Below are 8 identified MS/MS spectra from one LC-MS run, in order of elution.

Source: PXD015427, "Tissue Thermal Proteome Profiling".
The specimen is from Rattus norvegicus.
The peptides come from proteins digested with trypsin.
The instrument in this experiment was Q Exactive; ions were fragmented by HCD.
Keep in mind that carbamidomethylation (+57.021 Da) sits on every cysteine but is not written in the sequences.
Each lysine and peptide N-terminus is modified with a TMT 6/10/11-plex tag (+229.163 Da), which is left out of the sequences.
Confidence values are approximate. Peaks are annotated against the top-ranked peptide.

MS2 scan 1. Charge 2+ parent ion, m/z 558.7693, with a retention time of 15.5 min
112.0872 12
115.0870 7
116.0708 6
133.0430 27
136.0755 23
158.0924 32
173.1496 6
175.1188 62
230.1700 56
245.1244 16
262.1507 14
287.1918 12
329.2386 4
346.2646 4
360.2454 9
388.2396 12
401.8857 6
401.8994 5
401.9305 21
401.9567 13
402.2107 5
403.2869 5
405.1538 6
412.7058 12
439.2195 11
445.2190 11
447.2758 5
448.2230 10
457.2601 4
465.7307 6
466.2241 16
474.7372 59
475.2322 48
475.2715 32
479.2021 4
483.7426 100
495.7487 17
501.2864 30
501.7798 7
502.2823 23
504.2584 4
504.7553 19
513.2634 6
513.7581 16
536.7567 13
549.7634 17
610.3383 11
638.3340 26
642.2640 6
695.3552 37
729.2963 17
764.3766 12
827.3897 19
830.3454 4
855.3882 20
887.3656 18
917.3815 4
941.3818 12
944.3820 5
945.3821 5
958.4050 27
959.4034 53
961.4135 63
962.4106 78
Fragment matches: [(175.1188, "y1 +R"), (262.1507, "y2 +S"), (479.2021, "y4 +GC"), (642.2640, "y5 +Y"), (729.2963, "y6 +S"), (830.3454, "y7 +T"), (287.1918, "b1 +G"), (388.2396, "b2 +T"), (475.2715, "b3 +S"), (638.3340, "b4 +Y"), (695.3552, "b5 +G"), (855.3882, "b6 +C"), (158.0924, "y1-17"), (245.1244, "y2-17"), (405.1538, "y3-17"), (457.2601, "b3-18"), (360.2454, "a2"), (447.2758, "a3"), (610.3383, "a4"), (827.3897, "a6"), (549.7634, "precursor-18(2+)"), (112.0872, "Imm-R-17"), (133.0430, "Imm-C(cam)"), (136.0755, "Imm-Y"), (230.1700, "whole tag")]
Likeliest peptide: GTSYGCSR
Estimated probability: 0.99
Next best: none in contention
Formula: C42[13C]4H74N13[15N]O16S
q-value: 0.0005

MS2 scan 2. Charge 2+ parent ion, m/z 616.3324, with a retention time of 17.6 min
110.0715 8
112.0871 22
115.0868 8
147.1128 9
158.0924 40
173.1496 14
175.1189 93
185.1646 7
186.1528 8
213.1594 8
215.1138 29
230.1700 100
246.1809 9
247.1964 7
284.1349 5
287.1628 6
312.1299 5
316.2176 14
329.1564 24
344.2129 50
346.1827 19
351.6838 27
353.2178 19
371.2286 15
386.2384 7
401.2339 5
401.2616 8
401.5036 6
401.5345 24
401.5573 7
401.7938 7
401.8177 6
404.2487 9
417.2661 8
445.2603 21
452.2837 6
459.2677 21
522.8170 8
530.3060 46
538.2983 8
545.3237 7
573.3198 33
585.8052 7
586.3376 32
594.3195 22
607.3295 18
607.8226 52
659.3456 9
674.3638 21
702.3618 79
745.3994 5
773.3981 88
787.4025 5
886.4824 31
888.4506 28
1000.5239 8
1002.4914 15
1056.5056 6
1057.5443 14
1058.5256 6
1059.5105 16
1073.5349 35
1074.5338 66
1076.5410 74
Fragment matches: [(175.1189, "y1 +R"), (346.1827, "y3 +NG"), (459.2677, "y4 +I"), (530.3060, "y5 +A"), (659.3456, "y6 +E"), (787.4025, "y7 +Q"), (888.4506, "y8 +T"), (344.2129, "b1 +N"), (445.2603, "b2 +T"), (573.3198, "b3 +Q"), (702.3618, "b4 +E"), (773.3981, "b5 +A"), (886.4824, "b6 +I"), (1000.5239, "b7 +N"), (1057.5443, "b8 +G"), (158.0924, "y1-17"), (215.1138, "y2-17"), (329.1564, "y3-17"), (316.2176, "a1"), (417.2661, "a2"), (545.3237, "a3"), (674.3638, "a4"), (745.3994, "a5"), (607.3295, "precursor-18(2+)"), (607.8226, "precursor-17(2+)"), (112.0871, "Imm-R-17"), (230.1700, "whole tag")]
Likeliest peptide: NTQEAINGR
Estimated probability: 0.99
Next best: none in contention
Formula: C47[13C]4H87N16[15N]O18
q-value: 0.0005

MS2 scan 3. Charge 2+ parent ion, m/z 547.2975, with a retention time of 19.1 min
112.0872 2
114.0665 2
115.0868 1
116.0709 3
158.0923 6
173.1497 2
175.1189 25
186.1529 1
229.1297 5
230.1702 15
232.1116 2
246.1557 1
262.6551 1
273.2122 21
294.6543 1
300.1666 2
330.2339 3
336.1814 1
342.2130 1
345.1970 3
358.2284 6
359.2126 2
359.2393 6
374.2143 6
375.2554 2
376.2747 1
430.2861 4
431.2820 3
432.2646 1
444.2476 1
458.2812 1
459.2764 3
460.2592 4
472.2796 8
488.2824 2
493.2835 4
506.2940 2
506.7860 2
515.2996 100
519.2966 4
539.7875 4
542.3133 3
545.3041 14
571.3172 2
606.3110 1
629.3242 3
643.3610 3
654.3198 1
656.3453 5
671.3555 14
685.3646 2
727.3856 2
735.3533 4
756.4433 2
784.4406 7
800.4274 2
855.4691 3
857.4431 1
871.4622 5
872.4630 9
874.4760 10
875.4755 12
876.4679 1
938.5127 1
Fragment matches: [(175.1189, "y1 +R"), (246.1557, "y2 +A"), (359.2393, "y3 +L"), (488.2824, "y4 +E"), (358.2284, "b1 +Q"), (459.2764, "b2 +T"), (606.3110, "b3 +M[Oxidation]"), (735.3533, "b4 +E"), (158.0923, "y1-17"), (229.1297, "y2-17"), (342.2130, "y3-17"), (571.3172, "y5-64"), (542.3133, "b3-64"), (671.3555, "b4-64"), (784.4406, "b5-64"), (330.2339, "a1"), (431.2820, "a2"), (515.2996, "precursor-64(2+)"), (112.0872, "Imm-R-17"), (230.1702, "whole tag")]
Likeliest peptide: QTM[Oxidation]ELAR
Estimated probability: 0.99
Next best: none in contention
Formula: C42[13C]4H81N12[15N]O15S
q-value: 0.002

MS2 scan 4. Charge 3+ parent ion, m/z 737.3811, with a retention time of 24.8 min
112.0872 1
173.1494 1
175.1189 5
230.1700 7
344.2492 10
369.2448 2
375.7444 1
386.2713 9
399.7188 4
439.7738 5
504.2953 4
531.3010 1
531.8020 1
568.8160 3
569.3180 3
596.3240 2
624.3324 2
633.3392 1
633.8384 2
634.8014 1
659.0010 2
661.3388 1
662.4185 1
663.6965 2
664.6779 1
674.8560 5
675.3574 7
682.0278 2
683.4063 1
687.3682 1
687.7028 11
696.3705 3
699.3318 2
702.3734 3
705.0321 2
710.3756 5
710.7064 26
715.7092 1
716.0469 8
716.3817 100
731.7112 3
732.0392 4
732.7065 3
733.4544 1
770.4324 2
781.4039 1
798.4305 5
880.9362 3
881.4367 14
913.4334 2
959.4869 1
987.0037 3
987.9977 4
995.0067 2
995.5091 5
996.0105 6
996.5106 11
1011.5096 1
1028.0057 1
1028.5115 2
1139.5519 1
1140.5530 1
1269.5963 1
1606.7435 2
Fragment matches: [(175.1189, "y1 +R"), (375.7444, "y4(2+) +AFK"), (439.7738, "y5(2+) +Q"), (504.2953, "y6(2+) +E"), (568.8160, "y7(2+) +E"), (633.3392, "y8(2+) +E"), (386.2713, "b1 +R"), (683.4063, "b4 +PAE"), (798.4305, "b5 +D"), (399.7188, "b5(2+)"), (662.4185, "y3-17"), (733.4544, "y4-17"), (624.3324, "y8-18(2+)"), (781.4039, "b5-17"), (1139.5519, "b8-64"), (770.4324, "a5"), (716.0469, "precursor-64(3+)"), (731.7112, "precursor-17(3+)"), (112.0872, "Imm-R-17"), (230.1700, "whole tag"), (569.3180, "y7(2+) 13C"), (633.8384, "y8(2+) 13C"), (732.0392, "precursor-17(3+) 13C"), (1140.5530, "b8-64 13C")]
Likeliest peptide: RPAEDM[Oxidation]EEEQAFKR
Estimated probability: 0.90
Next best: none in contention
Formula: C88[13C]8H154N24[15N]2O31S
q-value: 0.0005

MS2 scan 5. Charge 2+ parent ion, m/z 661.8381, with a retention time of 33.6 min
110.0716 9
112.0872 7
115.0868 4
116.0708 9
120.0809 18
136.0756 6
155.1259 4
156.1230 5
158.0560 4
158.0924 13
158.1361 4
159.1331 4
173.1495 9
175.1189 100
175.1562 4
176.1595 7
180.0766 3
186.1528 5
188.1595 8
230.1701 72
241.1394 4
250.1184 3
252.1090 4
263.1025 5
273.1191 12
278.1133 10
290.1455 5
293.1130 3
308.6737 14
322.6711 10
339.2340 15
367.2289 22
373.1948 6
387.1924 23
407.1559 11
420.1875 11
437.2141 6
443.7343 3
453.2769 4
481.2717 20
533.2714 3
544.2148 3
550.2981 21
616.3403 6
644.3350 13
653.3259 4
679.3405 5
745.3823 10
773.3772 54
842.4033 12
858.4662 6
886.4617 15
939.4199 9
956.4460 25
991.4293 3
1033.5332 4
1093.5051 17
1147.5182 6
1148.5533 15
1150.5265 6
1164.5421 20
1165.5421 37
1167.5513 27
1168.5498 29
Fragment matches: [(175.1189, "y1 +R"), (290.1455, "y2 +D"), (437.2141, "y3 +F"), (550.2981, "y4 +I"), (679.3405, "y5 +E"), (842.4033, "y6 +Y"), (956.4460, "y7 +N"), (367.2289, "b1 +H"), (481.2717, "b2 +N"), (644.3350, "b3 +Y"), (773.3772, "b4 +E"), (387.1924, "b4(2+)"), (886.4617, "b5 +I"), (443.7343, "b5(2+)"), (1033.5332, "b6 +F"), (1148.5533, "b7 +D"), (158.0924, "y1-17"), (273.1191, "y2-17"), (420.1875, "y3-17"), (533.2714, "y4-17"), (939.4199, "y7-17"), (339.2340, "a1"), (453.2769, "a2"), (616.3403, "a3"), (745.3823, "a4"), (858.4662, "a5"), (653.3259, "precursor-17(2+)"), (250.1184, "internal-NY-28"), (263.1025, "internal-FD"), (278.1133, "internal-NY"), (293.1130, "internal-YE"), (407.1559, "internal-NYE"), (110.0716, "Imm-H"), (112.0872, "Imm-R-17"), (120.0809, "Imm-F"), (136.0756, "Imm-Y"), (230.1701, "whole tag")]
Likeliest peptide: HNYEIFDR
Estimated probability: 0.99
Next best: none in contention
Formula: C57[13C]4H88N15[15N]O17
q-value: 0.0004

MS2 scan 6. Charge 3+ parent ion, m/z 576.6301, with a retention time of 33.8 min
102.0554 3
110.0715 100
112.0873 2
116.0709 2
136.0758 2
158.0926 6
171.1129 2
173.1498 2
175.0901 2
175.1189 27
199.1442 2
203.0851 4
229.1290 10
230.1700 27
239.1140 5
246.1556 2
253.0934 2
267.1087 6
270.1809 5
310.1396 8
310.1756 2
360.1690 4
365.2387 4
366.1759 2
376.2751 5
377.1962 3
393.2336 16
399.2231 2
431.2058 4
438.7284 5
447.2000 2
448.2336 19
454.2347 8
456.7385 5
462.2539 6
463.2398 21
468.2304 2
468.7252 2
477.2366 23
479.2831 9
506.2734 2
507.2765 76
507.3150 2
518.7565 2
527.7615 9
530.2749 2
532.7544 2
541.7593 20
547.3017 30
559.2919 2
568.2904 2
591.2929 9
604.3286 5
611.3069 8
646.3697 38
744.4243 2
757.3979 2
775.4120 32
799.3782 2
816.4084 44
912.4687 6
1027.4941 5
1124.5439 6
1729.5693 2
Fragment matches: [(175.1189, "y1 +R"), (246.1556, "y2 +A"), (377.1962, "y3 +M"), (448.2336, "y4 +A"), (547.3017, "y5 +V"), (646.3697, "y6 +V"), (775.4120, "y7 +E"), (912.4687, "y8 +H"), (456.7385, "y8(2+)"), (1027.4941, "y9 +D"), (1124.5439, "y10 +P"), (611.3069, "y11(2+) +P"), (393.2336, "b1 +Y"), (507.2765, "b2 +N"), (604.3286, "b3 +P"), (816.4084, "b5 +PD"), (477.2366, "b6(2+) +H"), (541.7593, "b7(2+) +E"), (591.2929, "b8(2+) +V"), (158.0926, "y1-17"), (229.1290, "y2-17"), (360.1690, "y3-17"), (431.2058, "y4-17"), (530.2749, "y5-17"), (757.3979, "y7-18"), (799.3782, "b5-17"), (468.2304, "b6-18(2+)"), (468.7252, "b6-17(2+)"), (532.7544, "b7-18(2+)"), (365.2387, "a1"), (479.2831, "a2"), (171.1129, "internal-VA"), (175.0901, "internal-AM-28"), (199.1442, "internal-VV"), (203.0851, "internal-AM"), (239.1140, "internal-HE-28"), (253.0934, "internal-DH"), (267.1087, "internal-HE"), (270.1809, "internal-VVA"), (310.1396, "internal-PPD"), (366.1759, "internal-HEV"), (399.2231, "internal-EVVA"), (447.2000, "internal-PPDH"), (102.0554, "Imm-E"), (110.0715, "Imm-H"), (112.0873, "Imm-R-17"), (136.0758, "Imm-Y"), (230.1700, "whole tag")]
Likeliest peptide: YNPPDHEVVAMAR
Estimated probability: 0.99
Next best: none in contention
Formula: C73[13C]4H119N20[15N]O22S
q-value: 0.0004

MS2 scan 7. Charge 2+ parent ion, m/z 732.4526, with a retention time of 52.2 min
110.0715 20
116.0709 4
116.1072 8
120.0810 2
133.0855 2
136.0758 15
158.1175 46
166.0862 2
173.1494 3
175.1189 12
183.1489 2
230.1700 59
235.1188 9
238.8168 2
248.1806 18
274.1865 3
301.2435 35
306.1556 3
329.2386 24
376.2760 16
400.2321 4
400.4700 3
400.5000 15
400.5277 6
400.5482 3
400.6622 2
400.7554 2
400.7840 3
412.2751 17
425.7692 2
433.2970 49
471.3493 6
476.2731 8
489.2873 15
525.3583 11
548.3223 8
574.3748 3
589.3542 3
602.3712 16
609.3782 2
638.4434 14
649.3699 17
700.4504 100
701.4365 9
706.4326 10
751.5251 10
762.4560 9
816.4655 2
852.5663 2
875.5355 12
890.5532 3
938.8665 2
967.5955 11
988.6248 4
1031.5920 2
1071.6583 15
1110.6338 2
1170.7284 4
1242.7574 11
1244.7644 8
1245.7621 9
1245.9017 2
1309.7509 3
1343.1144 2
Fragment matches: [(376.2760, "y1 +K"), (433.2970, "y2 +G"), (548.3223, "y3 +D"), (649.3699, "y4 +T"), (762.4560, "y5 +I"), (875.5355, "y6 +L"), (988.6248, "y7 +I"), (329.2386, "b1 +V"), (476.2731, "b2 +M[Oxidation]"), (589.3542, "b3 +I"), (1031.5920, "b7"), (1071.6583, "y8-64"), (412.2751, "b2-64"), (525.3583, "b3-64"), (638.4434, "b4-64"), (751.5251, "b5-64"), (967.5955, "b7-64"), (301.2435, "a1"), (700.4504, "precursor-64(2+)"), (230.1700, "whole tag")]
Likeliest peptide: VM[Oxidation]ILITDGK
Estimated probability: 0.99
Next best: none in contention
Formula: C60[13C]8H120N12[15N]2O18S
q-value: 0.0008

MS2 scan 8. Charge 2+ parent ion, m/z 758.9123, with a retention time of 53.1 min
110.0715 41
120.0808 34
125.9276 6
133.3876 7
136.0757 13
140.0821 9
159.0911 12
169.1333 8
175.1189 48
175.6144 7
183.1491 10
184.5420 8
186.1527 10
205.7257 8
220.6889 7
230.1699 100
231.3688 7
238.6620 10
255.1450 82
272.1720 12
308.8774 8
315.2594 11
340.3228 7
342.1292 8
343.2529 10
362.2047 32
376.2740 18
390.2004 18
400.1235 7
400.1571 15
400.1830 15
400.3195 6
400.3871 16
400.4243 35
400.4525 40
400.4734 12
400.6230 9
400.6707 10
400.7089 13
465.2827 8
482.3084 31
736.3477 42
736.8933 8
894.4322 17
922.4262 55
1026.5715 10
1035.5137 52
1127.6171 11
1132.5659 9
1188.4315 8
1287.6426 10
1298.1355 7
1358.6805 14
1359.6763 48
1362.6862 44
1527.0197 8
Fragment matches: [(175.1189, "y1 +R"), (272.1720, "y2 +P"), (482.3084, "y4 +PL"), (1026.5715, "y9"), (1127.6171, "y10 +T"), (390.2004, "b1 +C"), (736.3477, "b5"), (922.4262, "b6 +W"), (1035.5137, "b7 +I"), (1132.5659, "b8 +P"), (255.1450, "y2-17"), (465.2827, "y4-17"), (362.2047, "a1"), (894.4322, "a6"), (159.0911, "Imm-W"), (230.1699, "whole tag")]
Likeliest peptide: CTSTGWIPLPR
Estimated probability: 0.99
Next best: none in contention
Formula: C65[13C]4H110N17[15N]O18S
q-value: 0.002